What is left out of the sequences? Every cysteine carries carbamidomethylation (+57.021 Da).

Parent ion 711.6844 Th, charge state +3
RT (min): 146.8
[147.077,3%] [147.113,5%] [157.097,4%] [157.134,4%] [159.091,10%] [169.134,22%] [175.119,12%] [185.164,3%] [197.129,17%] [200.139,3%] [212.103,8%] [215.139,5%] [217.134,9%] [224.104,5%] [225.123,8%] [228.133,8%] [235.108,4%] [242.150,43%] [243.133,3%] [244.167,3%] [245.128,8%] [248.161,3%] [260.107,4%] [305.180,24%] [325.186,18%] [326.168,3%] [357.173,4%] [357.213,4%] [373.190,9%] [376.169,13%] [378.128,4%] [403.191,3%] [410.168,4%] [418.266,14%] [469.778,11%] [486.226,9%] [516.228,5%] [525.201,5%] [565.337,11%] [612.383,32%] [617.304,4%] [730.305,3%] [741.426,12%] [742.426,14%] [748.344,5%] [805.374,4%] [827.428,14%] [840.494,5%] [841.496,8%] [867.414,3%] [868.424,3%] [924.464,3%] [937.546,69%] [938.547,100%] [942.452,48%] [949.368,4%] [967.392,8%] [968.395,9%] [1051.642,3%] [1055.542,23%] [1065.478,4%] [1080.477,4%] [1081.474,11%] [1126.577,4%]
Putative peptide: LQMPFMGTTAIDDFFIGTK
Confidence: 0.99
Mods: none | Theoretical neutral mass: 2132.0322 Da | Precursor error: -0.4 ppm | Explained intensity: 34% | Bonds covered: 14 of 18 | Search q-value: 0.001 | From protein: dihydropyrimidinase (NEMVEDRAFT_v1g161336, A7RPQ7) | Species: Nematostella vectensis | Precursor neutral mass: 2132.031 Da | Order taken from the database: L1-Q2, P4-F5, D13-F14
Explained peaks: 147.113 [y1], 225.123 [b2-17], 242.150 [b2], 248.161 [y2], 305.180 [y3], 373.190 [b3], 376.169 [MPF internal], 378.128 [DDF internal], 410.168 [DFF internal], 418.266 [y4], 525.201 [DDFF internal], 565.337 [y5], 617.304 [b5], 748.344 [b6], 805.374 [b7], 827.428 [y7], 942.452 [y8], 1055.542 [y9], 1126.577 [y10]

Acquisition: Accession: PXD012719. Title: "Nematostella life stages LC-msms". The sample was sourced from Nematostella vectensis. For digestion, trypsin was used. Note that the data were acquired on Q Exactive with HCD fragmentation.